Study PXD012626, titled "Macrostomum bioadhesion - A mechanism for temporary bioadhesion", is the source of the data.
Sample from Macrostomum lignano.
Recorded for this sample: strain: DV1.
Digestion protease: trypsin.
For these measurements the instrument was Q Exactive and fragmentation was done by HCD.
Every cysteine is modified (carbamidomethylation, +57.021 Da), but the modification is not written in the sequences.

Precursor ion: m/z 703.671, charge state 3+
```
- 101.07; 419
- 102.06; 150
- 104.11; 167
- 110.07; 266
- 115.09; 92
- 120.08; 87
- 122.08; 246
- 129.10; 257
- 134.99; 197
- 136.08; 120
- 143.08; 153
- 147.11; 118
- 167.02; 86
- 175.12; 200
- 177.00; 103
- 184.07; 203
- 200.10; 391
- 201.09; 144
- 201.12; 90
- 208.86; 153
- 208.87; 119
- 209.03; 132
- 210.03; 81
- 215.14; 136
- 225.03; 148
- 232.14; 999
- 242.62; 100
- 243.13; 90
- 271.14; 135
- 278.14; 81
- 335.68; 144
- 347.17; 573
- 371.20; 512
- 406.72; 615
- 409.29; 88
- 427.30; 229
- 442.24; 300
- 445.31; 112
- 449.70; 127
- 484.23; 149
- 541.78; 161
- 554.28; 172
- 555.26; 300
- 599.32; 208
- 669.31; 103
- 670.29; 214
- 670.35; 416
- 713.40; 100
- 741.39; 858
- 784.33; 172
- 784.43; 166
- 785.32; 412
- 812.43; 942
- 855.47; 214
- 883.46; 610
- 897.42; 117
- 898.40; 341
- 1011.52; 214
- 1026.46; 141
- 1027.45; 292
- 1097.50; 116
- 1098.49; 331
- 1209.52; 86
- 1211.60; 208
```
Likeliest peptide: RLEAEAAAAQAEIDDAHN[Deamidated]GR (prob. 99%)
PTMs: deamidation on N18
Molecular formula: C85H137N29O34
Theoretical neutral mass: 2107.9883 Da
Bond coverage: 15 of 19
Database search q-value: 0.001
Measured neutral mass: 2107.991 Da
Residues whose order the peaks leave open: R1-E5
Annotation: immonium Q = 101.07; immonium E = 102.06; immonium H = 110.07; internal AA-CO = 115.09; internal AA = 143.08; y1 = 175.12; internal AQ = 200.10; internal EA = 201.09; internal LE-CO = 215.14; y2 = 232.14; y4(2+) = 242.62; internal LE = 243.13; internal AAQ = 271.14; y5(2+) = 278.14; b6(2+) = 335.68; y3 = 347.17; b7(2+) = 371.20; b8(2+) = 406.72; b9(2+) = 442.24; y8(2+) = 449.70; y4 = 484.23; b11(2+) = 541.78; y5 = 555.26; b5 = 599.32; y6 = 670.29; b6 = 670.35; a7 = 713.40; b7 = 741.39; a8 = 784.43; y7 = 785.32; b8 = 812.43; a9 = 855.47; b9 = 883.46; y8 = 898.40; b10 = 1011.52; y9 = 1027.45; y10 = 1098.49; y11-NH3 = 1209.52; b12 = 1211.60